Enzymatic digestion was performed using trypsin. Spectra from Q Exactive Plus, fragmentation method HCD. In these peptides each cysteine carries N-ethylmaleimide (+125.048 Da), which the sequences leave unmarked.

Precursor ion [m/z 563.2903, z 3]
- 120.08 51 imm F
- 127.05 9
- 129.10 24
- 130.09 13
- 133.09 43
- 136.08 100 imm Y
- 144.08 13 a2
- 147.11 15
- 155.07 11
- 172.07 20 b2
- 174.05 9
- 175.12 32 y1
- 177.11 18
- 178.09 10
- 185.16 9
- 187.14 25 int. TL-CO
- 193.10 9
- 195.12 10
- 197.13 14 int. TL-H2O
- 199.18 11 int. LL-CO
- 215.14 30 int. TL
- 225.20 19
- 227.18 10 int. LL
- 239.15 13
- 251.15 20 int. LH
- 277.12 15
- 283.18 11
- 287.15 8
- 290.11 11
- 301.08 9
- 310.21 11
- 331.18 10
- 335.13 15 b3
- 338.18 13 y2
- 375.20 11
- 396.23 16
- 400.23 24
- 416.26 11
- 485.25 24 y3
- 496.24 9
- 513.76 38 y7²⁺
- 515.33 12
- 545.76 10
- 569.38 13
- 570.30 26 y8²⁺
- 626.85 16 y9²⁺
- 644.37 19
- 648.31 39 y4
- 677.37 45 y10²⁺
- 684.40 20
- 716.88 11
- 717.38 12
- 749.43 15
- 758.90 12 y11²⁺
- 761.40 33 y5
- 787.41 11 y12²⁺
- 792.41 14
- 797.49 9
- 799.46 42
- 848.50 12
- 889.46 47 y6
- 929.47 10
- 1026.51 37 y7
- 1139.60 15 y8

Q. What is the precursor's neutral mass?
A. (m/z − 1.00728) × 3 = 1686.849 Da.

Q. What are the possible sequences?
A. NGYTLLHQLYFYR (near certain, 99%)

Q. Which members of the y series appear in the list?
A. y1, y2, y3, y4, y5, y6, y7, y8, y9, y10, y11 and y12.

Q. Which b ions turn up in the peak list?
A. b2 and b3.

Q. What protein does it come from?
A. E3 ubiquitin-protein ligase UBR1 (Ubr1, Q9VX91), residues 688 to 700.

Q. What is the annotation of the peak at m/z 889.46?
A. m/z 889.46 is labelled y6, which refers to the last 6 residues (QLYFYR), charge 1+.